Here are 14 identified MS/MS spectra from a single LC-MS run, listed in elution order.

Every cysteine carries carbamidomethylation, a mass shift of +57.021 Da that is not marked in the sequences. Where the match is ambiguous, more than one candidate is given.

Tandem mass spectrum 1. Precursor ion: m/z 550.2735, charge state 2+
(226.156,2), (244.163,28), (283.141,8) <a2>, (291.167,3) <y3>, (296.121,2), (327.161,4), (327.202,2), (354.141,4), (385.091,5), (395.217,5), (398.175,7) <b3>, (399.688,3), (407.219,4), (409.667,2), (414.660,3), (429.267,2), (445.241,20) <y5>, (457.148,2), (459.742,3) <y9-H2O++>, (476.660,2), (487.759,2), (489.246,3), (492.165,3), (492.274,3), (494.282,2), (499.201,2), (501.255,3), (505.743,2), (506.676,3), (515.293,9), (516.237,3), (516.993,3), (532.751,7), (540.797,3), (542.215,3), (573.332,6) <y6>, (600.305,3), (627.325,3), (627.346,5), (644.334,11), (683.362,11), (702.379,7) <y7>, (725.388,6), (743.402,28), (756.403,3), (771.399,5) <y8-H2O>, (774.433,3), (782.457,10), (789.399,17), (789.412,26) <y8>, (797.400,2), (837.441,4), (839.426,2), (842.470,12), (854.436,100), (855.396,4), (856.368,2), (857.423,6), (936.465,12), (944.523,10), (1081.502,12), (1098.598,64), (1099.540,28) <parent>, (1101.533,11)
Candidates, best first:
- YFSEKPGKGS (very strong)
Matched intensity: 19%
Neutral mass: 1098.532 Da
Likely also present: GPTVVERDPK, charge 2, m/z 549.30; its peaks: 515.293 y4, 644.334 y5, 743.402 y6, 842.470 y7, 854.436 b8

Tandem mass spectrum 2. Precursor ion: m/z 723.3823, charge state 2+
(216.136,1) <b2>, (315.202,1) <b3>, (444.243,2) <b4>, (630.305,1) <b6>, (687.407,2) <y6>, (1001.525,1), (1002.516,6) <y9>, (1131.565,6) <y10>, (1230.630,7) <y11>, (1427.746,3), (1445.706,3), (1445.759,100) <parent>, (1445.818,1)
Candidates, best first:
- SKVEGEEEAALKR (strong)
Matched intensity: 94%
Neutral mass: 1444.750 Da

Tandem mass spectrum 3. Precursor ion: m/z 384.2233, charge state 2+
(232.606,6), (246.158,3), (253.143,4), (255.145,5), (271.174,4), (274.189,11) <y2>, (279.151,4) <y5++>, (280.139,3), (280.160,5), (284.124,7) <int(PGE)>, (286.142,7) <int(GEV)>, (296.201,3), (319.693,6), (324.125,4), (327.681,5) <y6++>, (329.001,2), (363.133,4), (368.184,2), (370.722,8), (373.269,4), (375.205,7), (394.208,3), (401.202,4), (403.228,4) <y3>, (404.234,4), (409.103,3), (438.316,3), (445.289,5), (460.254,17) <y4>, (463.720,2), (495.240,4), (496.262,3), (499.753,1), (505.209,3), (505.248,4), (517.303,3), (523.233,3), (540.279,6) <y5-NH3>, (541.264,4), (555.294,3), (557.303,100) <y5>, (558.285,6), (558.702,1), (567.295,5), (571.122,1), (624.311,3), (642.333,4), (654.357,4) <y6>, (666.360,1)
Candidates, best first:
- IPPGEVR (very strong)
Matched intensity: 53%
Neutral mass: 766.432 Da

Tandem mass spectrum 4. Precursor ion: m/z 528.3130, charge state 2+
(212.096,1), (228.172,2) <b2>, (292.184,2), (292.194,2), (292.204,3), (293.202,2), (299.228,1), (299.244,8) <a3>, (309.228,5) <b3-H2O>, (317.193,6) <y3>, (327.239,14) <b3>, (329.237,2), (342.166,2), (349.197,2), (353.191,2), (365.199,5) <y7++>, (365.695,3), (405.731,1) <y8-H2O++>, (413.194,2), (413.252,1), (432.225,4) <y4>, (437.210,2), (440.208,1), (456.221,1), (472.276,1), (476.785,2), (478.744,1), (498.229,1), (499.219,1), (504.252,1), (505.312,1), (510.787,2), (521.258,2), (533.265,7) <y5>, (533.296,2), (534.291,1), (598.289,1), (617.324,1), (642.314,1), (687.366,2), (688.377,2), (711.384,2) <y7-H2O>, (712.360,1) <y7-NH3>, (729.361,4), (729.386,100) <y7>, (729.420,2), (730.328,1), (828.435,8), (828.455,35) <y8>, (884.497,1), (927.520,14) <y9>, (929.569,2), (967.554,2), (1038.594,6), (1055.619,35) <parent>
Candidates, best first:
- KVVPVTDAAR (very strong)
Matched intensity: 75%
Neutral mass: 1054.611 Da

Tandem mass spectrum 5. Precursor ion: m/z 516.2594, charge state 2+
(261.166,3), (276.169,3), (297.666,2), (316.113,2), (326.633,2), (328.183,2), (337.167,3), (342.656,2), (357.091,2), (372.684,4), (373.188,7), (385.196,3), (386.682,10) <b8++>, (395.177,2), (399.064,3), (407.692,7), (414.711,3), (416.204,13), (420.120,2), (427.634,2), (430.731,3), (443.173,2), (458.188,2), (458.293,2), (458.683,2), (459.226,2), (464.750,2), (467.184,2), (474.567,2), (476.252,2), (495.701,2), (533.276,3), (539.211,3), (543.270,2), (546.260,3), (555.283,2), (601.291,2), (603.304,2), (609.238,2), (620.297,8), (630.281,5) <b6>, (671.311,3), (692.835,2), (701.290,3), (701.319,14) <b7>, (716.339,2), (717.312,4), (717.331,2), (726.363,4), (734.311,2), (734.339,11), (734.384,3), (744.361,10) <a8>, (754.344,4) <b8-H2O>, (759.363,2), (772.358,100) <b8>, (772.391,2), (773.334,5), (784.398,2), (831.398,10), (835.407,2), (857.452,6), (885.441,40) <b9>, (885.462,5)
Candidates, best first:
- TGERDAAAIAG (strong)
Matched intensity: 50%
Neutral mass: 1030.504 Da

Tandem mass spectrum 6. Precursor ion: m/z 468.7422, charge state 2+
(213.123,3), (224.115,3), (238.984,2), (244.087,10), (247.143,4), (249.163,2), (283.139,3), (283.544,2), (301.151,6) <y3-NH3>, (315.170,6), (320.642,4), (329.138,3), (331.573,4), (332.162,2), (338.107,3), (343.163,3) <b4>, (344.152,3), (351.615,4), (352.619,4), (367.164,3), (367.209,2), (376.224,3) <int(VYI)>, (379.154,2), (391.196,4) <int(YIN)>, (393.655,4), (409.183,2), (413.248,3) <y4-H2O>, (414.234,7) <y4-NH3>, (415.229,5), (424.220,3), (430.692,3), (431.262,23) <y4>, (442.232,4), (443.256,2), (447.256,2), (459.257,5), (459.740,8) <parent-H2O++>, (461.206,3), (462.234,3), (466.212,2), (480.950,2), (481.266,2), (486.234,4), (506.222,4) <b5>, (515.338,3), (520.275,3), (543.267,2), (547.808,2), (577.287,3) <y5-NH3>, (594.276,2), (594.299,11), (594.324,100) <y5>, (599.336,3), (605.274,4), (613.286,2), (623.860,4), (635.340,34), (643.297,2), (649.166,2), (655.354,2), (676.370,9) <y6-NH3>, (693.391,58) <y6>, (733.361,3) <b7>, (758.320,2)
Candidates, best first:
- GGEVYINGK (very strong)
Matched intensity: 54%
Neutral mass: 935.470 Da

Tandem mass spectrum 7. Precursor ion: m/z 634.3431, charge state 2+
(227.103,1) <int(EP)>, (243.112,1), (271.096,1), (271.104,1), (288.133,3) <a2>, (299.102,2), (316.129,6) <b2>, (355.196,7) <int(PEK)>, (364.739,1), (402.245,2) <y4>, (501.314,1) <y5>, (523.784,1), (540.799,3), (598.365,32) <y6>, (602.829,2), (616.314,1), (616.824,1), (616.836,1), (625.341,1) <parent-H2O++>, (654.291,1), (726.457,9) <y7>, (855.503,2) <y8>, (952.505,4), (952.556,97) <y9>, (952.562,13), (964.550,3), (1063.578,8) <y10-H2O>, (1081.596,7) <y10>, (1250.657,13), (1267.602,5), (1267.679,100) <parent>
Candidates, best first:
- WEPEKPVLGGR (very strong)
Matched intensity: 84%
Neutral mass: 1266.672 Da

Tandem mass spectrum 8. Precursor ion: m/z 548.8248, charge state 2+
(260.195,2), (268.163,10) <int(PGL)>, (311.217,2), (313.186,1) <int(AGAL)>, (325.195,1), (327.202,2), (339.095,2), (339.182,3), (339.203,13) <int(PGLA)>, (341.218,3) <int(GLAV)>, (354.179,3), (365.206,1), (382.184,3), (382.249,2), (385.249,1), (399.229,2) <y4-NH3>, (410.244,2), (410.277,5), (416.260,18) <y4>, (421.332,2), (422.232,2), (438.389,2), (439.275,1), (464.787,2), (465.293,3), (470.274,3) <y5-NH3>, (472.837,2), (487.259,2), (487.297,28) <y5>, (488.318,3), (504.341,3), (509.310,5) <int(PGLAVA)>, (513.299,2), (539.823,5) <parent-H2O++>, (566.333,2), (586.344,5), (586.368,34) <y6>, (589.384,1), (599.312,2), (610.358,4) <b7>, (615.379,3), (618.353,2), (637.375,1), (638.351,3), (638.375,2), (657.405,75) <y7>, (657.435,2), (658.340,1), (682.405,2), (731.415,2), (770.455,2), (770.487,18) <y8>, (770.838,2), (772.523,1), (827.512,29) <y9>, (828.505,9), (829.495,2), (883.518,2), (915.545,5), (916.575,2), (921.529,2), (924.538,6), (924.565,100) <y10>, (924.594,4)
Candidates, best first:
- ATPGLAVAGALR (very strong)
Matched intensity: 75%
Neutral mass: 1095.635 Da

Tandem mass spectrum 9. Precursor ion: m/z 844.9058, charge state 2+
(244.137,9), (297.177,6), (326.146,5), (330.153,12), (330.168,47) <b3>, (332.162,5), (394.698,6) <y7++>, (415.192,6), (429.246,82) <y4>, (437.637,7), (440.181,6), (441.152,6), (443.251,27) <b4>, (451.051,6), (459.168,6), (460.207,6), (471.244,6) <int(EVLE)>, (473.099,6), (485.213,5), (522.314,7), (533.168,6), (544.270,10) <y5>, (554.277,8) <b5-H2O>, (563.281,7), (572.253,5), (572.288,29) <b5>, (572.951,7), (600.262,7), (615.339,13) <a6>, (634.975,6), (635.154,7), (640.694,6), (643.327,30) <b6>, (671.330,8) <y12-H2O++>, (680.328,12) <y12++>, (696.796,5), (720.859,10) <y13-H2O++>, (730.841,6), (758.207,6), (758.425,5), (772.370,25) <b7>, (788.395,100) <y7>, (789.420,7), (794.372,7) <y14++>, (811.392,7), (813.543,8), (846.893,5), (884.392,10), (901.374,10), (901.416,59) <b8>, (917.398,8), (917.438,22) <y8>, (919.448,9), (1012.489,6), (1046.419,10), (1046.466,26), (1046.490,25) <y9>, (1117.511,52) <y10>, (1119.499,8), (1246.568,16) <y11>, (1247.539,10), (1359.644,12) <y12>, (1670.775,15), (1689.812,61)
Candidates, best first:
- TEVLEAEEPFDPGQK (very strong)
Matched intensity: 62%
Neutral mass: 1687.797 Da

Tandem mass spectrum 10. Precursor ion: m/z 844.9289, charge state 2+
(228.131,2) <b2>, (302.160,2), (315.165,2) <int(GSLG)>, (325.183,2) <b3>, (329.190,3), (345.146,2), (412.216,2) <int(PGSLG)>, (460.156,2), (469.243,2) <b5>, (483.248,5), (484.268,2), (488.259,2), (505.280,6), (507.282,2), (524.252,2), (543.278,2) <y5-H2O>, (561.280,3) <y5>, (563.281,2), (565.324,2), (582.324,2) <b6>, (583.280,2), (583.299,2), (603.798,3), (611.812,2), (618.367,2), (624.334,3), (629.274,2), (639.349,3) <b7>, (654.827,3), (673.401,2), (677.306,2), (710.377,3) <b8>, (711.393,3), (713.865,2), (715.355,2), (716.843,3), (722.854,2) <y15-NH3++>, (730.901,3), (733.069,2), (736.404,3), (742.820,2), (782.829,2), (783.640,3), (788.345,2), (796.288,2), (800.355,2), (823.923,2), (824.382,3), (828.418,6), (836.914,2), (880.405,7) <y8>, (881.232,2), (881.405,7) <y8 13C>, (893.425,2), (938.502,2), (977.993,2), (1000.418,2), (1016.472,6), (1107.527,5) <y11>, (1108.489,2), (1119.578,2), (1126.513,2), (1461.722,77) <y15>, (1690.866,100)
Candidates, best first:
- VQPGSLGAVGFDDEGIK (very strong)
Matched intensity: 36%
Neutral mass: 1687.843 Da

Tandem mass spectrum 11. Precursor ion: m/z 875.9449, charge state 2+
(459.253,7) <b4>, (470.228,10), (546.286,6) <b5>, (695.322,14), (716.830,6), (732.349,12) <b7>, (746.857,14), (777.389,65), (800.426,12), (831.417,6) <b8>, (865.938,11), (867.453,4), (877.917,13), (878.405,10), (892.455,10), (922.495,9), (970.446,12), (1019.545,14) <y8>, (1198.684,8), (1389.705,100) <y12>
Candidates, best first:
- VVYPSGEVEIDFLQR (strong)
Matched intensity: 42%
Neutral mass: 1749.875 Da

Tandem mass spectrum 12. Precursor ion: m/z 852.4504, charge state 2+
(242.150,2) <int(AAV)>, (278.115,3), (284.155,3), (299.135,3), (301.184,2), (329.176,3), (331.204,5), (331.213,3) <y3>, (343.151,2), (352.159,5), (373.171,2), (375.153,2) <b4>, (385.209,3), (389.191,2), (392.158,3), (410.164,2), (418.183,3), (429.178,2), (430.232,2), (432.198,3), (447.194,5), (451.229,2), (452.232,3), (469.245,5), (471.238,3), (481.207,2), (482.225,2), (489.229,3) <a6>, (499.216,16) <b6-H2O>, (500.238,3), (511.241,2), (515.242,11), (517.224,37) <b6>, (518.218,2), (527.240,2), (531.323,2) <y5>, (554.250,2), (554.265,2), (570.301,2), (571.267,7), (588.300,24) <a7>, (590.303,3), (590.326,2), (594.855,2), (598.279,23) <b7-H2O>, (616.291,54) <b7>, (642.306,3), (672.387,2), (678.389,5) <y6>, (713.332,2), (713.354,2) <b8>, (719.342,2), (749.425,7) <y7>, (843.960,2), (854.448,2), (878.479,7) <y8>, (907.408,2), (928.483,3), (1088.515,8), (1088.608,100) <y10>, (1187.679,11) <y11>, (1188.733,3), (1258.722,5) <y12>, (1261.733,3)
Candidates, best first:
- TGESAAVPLEAFSLVGR (very strong)
Matched intensity: 68%
Neutral mass: 1702.886 Da

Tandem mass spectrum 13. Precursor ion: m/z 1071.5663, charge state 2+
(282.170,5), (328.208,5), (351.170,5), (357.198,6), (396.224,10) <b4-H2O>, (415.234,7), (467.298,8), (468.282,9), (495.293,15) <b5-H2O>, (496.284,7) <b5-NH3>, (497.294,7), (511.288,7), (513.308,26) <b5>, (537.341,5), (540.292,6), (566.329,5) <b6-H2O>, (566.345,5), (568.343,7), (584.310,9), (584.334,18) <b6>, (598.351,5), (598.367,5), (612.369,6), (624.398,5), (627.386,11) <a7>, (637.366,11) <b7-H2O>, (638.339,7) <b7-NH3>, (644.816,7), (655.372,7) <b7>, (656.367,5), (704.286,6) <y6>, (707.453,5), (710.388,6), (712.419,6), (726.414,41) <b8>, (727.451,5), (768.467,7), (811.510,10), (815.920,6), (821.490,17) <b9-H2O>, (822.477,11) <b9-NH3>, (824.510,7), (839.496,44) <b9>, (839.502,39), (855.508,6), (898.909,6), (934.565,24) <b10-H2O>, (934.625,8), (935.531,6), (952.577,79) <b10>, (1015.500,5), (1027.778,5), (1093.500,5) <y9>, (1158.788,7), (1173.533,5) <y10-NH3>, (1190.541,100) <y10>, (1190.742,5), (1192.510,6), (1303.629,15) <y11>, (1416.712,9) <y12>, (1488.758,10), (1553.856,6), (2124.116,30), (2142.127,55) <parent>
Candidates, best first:
- QVVSVAAALIPFLENDDANR (strong)
Matched intensity: 63%
Neutral mass: 2141.118 Da

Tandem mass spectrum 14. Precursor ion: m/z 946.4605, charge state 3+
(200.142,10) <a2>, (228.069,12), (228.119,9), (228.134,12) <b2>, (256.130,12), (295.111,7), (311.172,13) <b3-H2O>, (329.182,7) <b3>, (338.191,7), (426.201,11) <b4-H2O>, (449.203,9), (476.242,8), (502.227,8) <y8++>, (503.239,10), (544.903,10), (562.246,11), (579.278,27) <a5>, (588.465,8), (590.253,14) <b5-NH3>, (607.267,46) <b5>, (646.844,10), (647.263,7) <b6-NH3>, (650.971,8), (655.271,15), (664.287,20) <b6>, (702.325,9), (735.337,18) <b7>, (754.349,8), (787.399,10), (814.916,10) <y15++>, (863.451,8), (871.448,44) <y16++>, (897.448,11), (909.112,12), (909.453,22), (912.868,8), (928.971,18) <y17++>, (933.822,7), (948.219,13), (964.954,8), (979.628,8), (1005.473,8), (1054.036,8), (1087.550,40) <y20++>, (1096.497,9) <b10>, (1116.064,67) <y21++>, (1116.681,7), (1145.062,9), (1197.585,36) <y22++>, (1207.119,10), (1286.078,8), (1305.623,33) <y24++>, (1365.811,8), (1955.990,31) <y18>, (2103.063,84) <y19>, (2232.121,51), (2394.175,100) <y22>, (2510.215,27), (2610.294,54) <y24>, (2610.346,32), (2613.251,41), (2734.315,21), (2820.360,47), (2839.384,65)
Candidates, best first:
- NITDYGAFVDLGGIDGLLHVTDMSWK (strong)
Matched intensity: 54%
Neutral mass: 2836.360 Da

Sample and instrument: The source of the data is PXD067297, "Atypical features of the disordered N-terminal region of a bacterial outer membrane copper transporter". Sample source (organism): Caulobacter vibrioides NA1000. Caulobacter vibrioides strains with mutated or truncated PcoB (outer membrane copper transporter) and PcoA were compared by proteomics of periplasmic/outer membrane fractions. The study asks how the PcoB N-terminal domain affects PcoA and PcoB abundance and stability. Sample conditions: strain: NA1000; medium: PYE. Digest: trypsin. Measurements were performed with timsTOF Pro as the instrument.